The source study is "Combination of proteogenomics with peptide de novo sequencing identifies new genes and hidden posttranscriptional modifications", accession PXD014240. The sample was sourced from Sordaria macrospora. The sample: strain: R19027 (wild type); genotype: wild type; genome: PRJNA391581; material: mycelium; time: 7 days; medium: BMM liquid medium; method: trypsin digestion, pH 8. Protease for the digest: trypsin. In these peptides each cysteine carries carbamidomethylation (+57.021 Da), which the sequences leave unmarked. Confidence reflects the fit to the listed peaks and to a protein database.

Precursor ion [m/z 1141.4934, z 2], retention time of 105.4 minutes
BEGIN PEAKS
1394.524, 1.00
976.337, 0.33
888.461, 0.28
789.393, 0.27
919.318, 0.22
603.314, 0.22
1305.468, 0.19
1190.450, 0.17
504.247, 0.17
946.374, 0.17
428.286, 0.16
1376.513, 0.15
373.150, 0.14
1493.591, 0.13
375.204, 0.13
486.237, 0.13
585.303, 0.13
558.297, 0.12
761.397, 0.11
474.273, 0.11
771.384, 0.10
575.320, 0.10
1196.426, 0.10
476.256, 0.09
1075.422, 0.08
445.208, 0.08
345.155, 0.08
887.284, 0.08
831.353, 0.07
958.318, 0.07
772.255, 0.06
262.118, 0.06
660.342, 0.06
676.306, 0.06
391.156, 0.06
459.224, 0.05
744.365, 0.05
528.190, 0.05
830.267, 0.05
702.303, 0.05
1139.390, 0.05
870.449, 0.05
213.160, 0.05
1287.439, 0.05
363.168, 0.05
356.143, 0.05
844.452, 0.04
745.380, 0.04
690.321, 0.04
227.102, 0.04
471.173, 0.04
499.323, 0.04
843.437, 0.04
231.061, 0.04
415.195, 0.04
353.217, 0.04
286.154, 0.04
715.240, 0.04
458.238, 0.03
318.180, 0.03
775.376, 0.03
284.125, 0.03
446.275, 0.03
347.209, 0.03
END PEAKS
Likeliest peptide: EGGFLVWVPTGYGPEEDEDDA, highly likely, 90%
Mods: none
Formula: C102H140N22O38
Cleavages seen: 7 of 20
Neutral mass: 2280.972 Da
Residues the ladder does not order: E1-L5, P9-T10, G11-Y12, P14-A21
Fragment matches:
BEGIN PEAKS
1394.524, 1.00 y13
976.337, 0.33 y9
888.461, 0.28 b8
789.393, 0.27 b7
919.318, 0.22 y8
603.314, 0.22 b6
1305.468, 0.19 unknown
1190.450, 0.17 unknown
504.247, 0.17 b5
946.374, 0.17 unknown
428.286, 0.16 unknown
1376.513, 0.15 y13-H2O
373.150, 0.14 b4-H2O
1493.591, 0.13 y14
375.204, 0.13 int GGFL
486.237, 0.13 b5-H2O
585.303, 0.13 b6-H2O
558.297, 0.12 unknown
761.397, 0.11 a7
474.273, 0.11 unknown
771.384, 0.10 b7-H2O
575.320, 0.10 a6
1196.426, 0.10 y11
476.256, 0.09 unknown
1075.422, 0.08 unknown
445.208, 0.08 unknown
345.155, 0.08 unknown
887.284, 0.08 unknown
831.353, 0.07 unknown
958.318, 0.07 y9-H2O
772.255, 0.06 unknown
262.118, 0.06 int GGF
660.342, 0.06 unknown
676.306, 0.06 unknown
391.156, 0.06 unknown
459.224, 0.05 unknown
744.365, 0.05 unknown
528.190, 0.05 unknown
830.267, 0.05 unknown
702.303, 0.05 unknown
1139.390, 0.05 unknown
870.449, 0.05 b8-H2O
213.160, 0.05 int LV
1287.439, 0.05 unknown
363.168, 0.05 unknown
356.143, 0.05 int PEE
844.452, 0.04 unknown
745.380, 0.04 unknown
690.321, 0.04 unknown
227.102, 0.04 int PE
471.173, 0.04 int PEED
499.323, 0.04 unknown
843.437, 0.04 unknown
231.061, 0.04 int DD
415.195, 0.04 unknown
353.217, 0.04 unknown
286.154, 0.04 int VW
715.240, 0.04 int PEEDED
458.238, 0.03 unknown
318.180, 0.03 int GFL
775.376, 0.03 unknown
284.125, 0.03 int GPE
446.275, 0.03 unknown
347.209, 0.03 unknown
END PEAKS